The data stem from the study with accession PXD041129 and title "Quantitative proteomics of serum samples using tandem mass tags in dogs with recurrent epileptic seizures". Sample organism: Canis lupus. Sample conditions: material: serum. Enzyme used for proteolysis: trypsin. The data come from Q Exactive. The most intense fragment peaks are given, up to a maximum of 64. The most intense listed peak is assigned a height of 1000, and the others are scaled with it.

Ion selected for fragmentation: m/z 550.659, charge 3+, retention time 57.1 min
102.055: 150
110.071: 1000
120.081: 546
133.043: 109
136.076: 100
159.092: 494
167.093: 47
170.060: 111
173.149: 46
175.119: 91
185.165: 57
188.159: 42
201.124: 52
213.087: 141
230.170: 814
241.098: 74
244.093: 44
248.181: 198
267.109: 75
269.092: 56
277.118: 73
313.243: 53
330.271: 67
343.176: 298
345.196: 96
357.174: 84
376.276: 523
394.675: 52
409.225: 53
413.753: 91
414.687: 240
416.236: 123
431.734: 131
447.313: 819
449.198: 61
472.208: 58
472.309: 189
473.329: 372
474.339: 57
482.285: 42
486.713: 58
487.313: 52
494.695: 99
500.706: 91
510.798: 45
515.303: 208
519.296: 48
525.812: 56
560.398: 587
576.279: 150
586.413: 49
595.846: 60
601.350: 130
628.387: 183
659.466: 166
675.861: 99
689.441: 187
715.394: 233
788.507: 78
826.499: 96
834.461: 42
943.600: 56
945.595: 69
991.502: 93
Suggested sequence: K[TMT6plex]NENFEVIAK[TMT6plex], probability 98%
PTMs: a TMT 6/10/11-plex tag on K1 and a TMT 6/10/11-plex tag on K10 | Chemical formula: C69[13C]8H126N16[15N]2O21 | Calculated monoisotopic mass: 1648.9554 Da | Cleavages seen: 8 of 9 | Protein: Complement C3 (C3, A0A8C0NYP3) | Protein's organism: Canis lupus
Fragment matches:
- imm(E), 102.055
- imm(F), 120.081
- cleaved tag, 230.170
- a1, 330.271
- y1, 376.276
- b5(2+), 431.734
- y2, 447.313
- b2, 472.309
- y3, 560.398
- b3, 601.350
- y4, 659.466
- b4, 715.394
- y5, 788.507
- b6, 991.502